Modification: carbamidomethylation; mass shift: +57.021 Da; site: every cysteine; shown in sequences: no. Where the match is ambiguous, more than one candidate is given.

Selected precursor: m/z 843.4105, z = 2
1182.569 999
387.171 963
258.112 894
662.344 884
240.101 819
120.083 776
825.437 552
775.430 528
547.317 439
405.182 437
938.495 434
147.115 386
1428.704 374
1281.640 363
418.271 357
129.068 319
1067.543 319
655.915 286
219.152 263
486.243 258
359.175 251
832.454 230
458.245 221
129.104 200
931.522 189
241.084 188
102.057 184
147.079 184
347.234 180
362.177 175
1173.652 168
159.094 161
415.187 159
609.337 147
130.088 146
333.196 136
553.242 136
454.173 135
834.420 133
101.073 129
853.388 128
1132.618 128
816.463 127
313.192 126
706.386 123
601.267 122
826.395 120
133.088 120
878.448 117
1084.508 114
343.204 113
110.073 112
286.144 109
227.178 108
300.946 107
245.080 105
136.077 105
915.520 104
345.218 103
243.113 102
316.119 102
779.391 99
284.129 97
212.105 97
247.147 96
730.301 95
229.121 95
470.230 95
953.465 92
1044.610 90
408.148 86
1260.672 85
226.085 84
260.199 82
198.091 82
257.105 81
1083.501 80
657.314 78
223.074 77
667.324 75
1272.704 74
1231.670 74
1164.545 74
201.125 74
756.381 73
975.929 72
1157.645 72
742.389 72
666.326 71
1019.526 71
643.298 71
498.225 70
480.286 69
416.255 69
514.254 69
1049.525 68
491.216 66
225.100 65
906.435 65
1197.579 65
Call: EQFVDEYLN(+0.98)EASIK (99%)
Mods: deamidation on N9
Theoretical neutral mass: 1684.7832 Da
Explained intensity: 59%
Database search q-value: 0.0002
Protein: Arginine deiminase (arcA, A0AAW8RAT9)
Taxon: Carnobacterium divergens
Fragment assignments:
101.073,imm Q
102.057,a1
120.083,imm F
129.104,y1-H2O
130.088,y1-NH3
136.077,imm Y
147.115,y1
201.125,int. SI
219.152,int. FV-CO
229.121,int. LN(+0.98)
240.101,b2-H2O
241.084,b2-NH3
245.080,int. DE
247.147,int. FV
258.112,b2
260.199,y2
316.119,int. N(+0.98)EA
347.234,y3
362.177,int. FVD
387.171,b3-H2O
405.182,b3
408.148,int. DEY
418.271,y4
486.243,b4-H2O
547.317,y5
601.267,b5-H2O
662.344,y6
775.430,y7
938.495,y8
1049.525,y9-H2O
1067.543,y9
1182.569,y10
1281.640,y11
1428.704,y12

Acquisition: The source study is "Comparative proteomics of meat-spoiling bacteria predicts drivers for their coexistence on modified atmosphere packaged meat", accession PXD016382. Sample details: material: bacterial cells; medium: meat simulation medium; time: exponential growth phase. Digestion enzyme: trypsin. The measurements used Q Exactive HF-X as the mass spectrometer and HCD for fragmentation.